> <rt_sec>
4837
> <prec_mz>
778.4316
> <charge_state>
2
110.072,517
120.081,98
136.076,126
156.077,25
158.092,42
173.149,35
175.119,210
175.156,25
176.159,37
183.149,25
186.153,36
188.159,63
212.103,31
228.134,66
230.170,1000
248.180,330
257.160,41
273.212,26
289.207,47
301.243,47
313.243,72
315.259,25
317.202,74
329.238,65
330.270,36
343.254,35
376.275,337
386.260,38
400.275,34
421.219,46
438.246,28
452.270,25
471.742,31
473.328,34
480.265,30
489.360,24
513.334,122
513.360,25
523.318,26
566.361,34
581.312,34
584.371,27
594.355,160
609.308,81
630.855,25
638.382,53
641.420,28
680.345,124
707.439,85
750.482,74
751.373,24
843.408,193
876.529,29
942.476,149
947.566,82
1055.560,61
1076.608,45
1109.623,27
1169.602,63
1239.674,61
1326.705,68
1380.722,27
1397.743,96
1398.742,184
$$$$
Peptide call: (tmt)-SYEAYVLNIVR - secure, 99%
PTMs: a TMT 6/10/11-plex tag on the N-terminus
Precursor mass error: -7.9 ppm
Intensity explained: 44%
Order taken from the database: I9-V10
Matched peaks:
136.076: imm. Y
158.092: y1-NH3
175.119: y1
230.170: whole tag
257.160: y2-NH3
289.207: a1
317.202: b1
452.270: a2
480.265: b2
581.312: a3
609.308: b3
680.345: b4
843.408: b5
876.529: y7
942.476: b6
947.566: y8
1055.560: b7
1076.608: y9
1169.602: b8
1239.674: y10

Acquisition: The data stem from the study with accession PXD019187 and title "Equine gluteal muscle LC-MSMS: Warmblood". The sample material stems from Equus caballus. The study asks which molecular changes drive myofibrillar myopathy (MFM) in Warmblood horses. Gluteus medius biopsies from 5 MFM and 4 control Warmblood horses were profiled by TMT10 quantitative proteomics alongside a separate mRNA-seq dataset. Conditions of this sample: strain: Warmblood; material: gluteus medius muscle; mixed groups: myofibrillar myopathy and control horses in one TMT10 set; extract: RIPA buffer protein extract, tryptic peptides. Peptides were generated by digestion with trypsin. Tandem mass spectra were obtained on Q Exactive HF.